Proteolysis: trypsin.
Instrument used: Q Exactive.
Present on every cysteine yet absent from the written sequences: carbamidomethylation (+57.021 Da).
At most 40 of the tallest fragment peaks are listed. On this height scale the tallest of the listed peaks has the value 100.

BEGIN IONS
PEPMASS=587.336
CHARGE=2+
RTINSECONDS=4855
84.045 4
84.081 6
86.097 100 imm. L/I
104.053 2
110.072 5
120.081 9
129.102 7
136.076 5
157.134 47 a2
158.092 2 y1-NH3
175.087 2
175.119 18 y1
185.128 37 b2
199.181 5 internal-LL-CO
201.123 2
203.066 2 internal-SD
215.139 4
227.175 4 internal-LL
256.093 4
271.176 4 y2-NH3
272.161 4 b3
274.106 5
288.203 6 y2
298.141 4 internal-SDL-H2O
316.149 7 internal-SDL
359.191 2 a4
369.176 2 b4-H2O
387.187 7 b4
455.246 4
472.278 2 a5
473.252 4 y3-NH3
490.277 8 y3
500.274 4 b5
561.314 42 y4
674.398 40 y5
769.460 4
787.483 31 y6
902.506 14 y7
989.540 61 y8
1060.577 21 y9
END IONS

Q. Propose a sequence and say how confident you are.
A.
1) LASDLLAW(ox)IR (confidence 90%)